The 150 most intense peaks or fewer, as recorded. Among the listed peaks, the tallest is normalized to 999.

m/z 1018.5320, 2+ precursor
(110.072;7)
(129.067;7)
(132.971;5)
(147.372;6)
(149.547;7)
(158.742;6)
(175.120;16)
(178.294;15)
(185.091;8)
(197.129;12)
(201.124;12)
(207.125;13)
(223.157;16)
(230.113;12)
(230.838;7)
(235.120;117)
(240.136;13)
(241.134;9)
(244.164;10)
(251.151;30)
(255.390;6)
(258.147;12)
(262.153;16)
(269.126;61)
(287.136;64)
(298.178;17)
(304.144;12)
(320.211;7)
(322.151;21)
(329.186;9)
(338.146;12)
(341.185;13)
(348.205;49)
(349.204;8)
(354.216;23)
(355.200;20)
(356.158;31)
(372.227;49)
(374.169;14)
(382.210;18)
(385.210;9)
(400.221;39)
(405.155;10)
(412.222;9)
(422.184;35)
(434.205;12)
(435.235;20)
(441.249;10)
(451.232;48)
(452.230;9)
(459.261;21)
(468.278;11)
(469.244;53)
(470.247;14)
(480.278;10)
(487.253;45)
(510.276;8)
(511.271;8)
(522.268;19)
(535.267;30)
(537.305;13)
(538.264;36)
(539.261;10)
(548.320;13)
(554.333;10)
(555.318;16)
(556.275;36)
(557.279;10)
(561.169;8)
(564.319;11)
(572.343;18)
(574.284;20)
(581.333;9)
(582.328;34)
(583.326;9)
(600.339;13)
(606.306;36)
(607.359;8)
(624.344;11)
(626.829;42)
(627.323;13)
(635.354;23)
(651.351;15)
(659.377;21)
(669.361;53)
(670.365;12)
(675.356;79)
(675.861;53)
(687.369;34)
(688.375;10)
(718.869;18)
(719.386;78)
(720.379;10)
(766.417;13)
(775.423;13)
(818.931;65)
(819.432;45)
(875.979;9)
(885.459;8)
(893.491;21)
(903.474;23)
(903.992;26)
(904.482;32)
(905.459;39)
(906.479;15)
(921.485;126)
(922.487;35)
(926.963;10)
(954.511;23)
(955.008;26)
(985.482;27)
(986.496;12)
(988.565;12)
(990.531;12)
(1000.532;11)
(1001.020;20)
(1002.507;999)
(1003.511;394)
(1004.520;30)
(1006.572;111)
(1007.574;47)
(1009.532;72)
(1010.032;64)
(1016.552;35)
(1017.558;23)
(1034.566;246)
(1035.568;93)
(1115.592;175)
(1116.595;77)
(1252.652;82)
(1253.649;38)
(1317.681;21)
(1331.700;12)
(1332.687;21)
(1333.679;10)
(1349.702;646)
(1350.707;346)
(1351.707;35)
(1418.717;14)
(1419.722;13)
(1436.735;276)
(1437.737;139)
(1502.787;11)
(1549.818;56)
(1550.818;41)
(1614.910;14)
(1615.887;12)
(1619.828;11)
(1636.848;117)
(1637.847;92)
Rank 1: GATGISLSPHLPGELAIC[Carbamidomethyl]SR
Confidence: confident
PTMs: carbamidomethylation on C18; Chemical formula: C87H146N26O28S; Calculated mass: 2035.0521 Da; Error: -1.3 ppm; Intensity explained: 89%; Backbone bonds with an ion: 17 of 19; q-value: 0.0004; Taxon: Homo sapiens; Observed mass: 2035.049 Da; Order not shown by the fragments: G1-A2, G13-E14
Fragment annotation:
1002.507 y9
1349.702 y12
1003.511 y9 iso1
1350.707 y12 iso1
1436.735 y13
1034.566 b11
1115.592 y10
1437.737 y13 iso1
921.485 b10
1636.848 y15
235.120 PH internal
1006.572 a11
1035.568 b11 iso1
1637.847 y15 iso1
1252.652 y11
675.356 y12^2+
719.386 y6
1116.595 y10 iso1
1009.532 precursor-H2O^2+
818.931 y15^2+
1010.032 precursor-H2O^2+ iso1
287.136 b4
269.126 b4-H2O
1549.818 y14
469.244 b6-H2O
669.361 b8-H2O
675.861 y12^2+ iso1
372.227 a5
348.205 PHL internal
1007.574 a11 iso1
819.432 y15^2+ iso1
487.253 b6
626.829 y11^2+
1550.818 y14 iso1
905.459 y8
400.221 b5
1253.649 y11 iso1
606.306 y5
422.184 y3
922.487 b10 iso1
1016.552 b11-H2O
1351.707 y12 iso2
582.328 b7-H2O
687.369 b8
535.267 y4
251.151 HL internal
1004.520 y9 iso2
985.482 y9-NH3
903.992 y17^2+
955.008 y18^2+ iso1
903.474 b10-H2O
1017.558 b11-H2O iso1
954.511 y18^2+
893.491 a10
1332.687 y12-NH3
459.261 a6
659.377 a8
1317.681 b14
322.151 SPH internal
435.235 LSPH internal
572.343 a7
382.210 b5-H2O
718.869 y13^2+
298.178 LSP internal
175.120 y1
262.153 y2
223.157 HL-CO internal
1418.717 y13-H2O
1614.910 b17
470.247 b6-H2O iso1
240.136 GIS-H2O internal
766.417 b9-H2O
1419.722 y13-H2O iso1
207.125 PH-CO internal
600.339 b7
775.423 y14^2+
670.365 b8-H2O iso1
1331.700 y12-H2O
201.124 IS internal
304.144 SPH-H2O internal
230.113 b3
258.147 GIS internal
1619.828 y15-NH3
688.375 b8 iso1
405.155 y3-NH3
385.210 SLSP internal
581.333 PGELAI internal
185.091 SP internal
349.204 PHL internal iso1
110.072 H immonium
129.067 b2

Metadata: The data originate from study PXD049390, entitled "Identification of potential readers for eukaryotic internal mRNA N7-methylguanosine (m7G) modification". Sample source (organism): Homo sapiens. Sample details: strain: HepG2; material: cell lysate; extract: biotinylated RNA probe streptavidin pull-down; fraction: gel band 03. The protein sample was treated with trypsin for digestion. Which instrument? Orbitrap Fusion Lumos.